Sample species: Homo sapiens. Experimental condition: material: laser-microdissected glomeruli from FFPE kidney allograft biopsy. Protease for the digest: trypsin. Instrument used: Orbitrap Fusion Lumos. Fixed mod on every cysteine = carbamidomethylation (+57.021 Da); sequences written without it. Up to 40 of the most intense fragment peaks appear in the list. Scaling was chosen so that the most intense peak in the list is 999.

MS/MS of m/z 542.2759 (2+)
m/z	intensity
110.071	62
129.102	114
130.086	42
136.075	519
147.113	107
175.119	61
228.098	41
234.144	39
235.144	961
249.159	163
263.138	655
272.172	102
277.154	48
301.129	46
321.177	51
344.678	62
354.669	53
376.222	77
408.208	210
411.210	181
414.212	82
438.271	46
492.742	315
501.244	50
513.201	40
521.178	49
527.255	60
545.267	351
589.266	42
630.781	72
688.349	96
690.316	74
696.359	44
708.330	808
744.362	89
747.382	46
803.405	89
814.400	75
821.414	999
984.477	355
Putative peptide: VYIYHSSSK
Probability correct: 99%
PTMs: none; Chemical formula: C50H74N12O15; Calculated monoisotopic mass: 1082.5397 Da; Explained intensity: 88%; From protein: Integrin alpha-3 (ITGA3, P26006); Order not fixed by the main ion series: none
Annotation:
110.071	62	Imm-H
129.102	114	y1-H2O
130.086	42	y1-NH3
136.075	519	Imm-Y
147.113	107	y1
175.119	61	unassigned
228.098	41	unassigned
234.144	39	y2
235.144	961	a2
249.159	163	int. YI-CO
263.138	655	b2
272.172	102	unassigned
277.154	48	int. YI
301.129	46	int. YH
321.177	51	y3
344.678	62	unassigned
354.669	53	y6++
376.222	77	b3
408.208	210	y4
411.210	181	y7++
414.212	82	int. IYH
438.271	46	unassigned
492.742	315	y8++
501.244	50	int. IYHS
513.201	40	unassigned
521.178	49	unassigned
527.255	60	y5-H2O
545.267	351	y5
589.266	42	unassigned
630.781	72	unassigned
688.349	96	unassigned
690.316	74	y6-H2O
696.359	44	unassigned
708.330	808	y6
744.362	89	unassigned
747.382	46	unassigned
803.405	89	y7-H2O
814.400	75	unassigned
821.414	999	y7
984.477	355	y8